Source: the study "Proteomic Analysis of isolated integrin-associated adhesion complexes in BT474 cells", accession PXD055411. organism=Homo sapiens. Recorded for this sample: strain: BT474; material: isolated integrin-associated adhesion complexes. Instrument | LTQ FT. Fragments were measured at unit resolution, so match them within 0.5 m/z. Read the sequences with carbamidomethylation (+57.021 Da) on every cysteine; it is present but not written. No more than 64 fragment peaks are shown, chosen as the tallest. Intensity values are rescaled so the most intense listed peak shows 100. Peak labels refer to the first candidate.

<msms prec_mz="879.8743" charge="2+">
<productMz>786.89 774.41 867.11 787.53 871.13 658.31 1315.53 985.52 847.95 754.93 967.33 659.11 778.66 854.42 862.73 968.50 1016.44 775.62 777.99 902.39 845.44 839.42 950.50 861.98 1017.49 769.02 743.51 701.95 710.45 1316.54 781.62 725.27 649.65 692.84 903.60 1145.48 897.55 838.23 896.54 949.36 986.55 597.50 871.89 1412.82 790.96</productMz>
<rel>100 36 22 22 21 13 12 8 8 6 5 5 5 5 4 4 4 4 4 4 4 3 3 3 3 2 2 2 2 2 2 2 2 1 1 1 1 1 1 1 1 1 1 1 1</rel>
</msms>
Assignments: nothing assigned
Suggested sequence: not identified